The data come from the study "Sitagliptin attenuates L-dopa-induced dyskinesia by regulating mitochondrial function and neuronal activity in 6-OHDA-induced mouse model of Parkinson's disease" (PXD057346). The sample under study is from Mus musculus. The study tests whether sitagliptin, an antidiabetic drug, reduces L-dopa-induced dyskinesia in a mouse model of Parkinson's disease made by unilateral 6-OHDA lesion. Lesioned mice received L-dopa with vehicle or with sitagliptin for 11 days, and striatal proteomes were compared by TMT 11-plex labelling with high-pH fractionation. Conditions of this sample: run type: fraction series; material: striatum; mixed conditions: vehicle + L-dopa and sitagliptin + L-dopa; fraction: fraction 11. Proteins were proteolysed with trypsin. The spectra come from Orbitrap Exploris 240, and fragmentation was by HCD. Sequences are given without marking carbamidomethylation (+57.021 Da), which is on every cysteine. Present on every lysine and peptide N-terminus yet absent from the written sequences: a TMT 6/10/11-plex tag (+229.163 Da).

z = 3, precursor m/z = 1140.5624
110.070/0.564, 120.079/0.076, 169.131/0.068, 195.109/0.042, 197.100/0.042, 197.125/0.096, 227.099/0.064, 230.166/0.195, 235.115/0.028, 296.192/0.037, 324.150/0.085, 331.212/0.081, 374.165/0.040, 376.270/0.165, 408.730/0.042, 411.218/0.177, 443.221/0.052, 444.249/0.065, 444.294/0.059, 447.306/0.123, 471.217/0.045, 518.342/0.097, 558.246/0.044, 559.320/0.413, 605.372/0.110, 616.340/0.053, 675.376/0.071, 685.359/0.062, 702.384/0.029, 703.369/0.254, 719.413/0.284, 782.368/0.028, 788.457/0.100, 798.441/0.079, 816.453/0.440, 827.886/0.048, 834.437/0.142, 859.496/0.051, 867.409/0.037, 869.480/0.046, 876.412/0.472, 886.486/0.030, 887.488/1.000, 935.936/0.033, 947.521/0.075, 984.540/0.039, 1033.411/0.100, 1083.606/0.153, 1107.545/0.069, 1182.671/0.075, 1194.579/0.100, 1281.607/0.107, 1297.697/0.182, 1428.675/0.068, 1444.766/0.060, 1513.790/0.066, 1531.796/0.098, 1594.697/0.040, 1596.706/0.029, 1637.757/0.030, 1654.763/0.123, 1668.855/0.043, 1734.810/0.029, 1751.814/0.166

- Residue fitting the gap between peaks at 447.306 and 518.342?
  The step is 71.036; alanine (A) has residue mass 71.037 and matches it.

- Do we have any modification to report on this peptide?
  No, there is none to report.

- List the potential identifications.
  TLDGSLAPVVDFSHPPEFSSCLDNSAAK (very high, 99%)

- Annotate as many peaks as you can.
  y1 376.270, y2 447.306, y3 518.342, y4 605.372, y5 719.413, y6 834.437, y7 947.521, y8 1107.545, y9 1194.579, y10 1281.607, y11 1428.675, y13 1654.763, y13^2 827.886, y14 1751.814, y14^2 876.412, b1 331.212, b2 444.294, b3 559.320, b4 616.340, b5 703.369, b6 816.453, b7 887.488, b8 984.540, b9 1083.606, b10 1182.671, b11 1297.697, b12 1444.766, b13 1531.796, b14 1668.855, y5-NH3 702.384, y14-H2O^2 867.409, y15-H2O^2 935.936, b5-H2O 685.359, b6-H2O 798.441, b7-H2O 869.480, b13-H2O 1513.790, a5 675.376, a6 788.457, a7 859.496, internal-PV-CO 169.131, internal-PP 195.109, internal-PV 197.125, internal-PE 227.099, internal-HP 235.115, internal-PVV 296.192, internal-PPE 324.150, internal-PEF 374.165, internal-PVVD 411.218, internal-PPEF 471.217, internal-PPEFS 558.246, Imm-H 110.070, Imm-F 120.079, whole tag 230.166

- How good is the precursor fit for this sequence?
  The calculated value is m/z 1140.5780, and the resulting error is -13.6 ppm.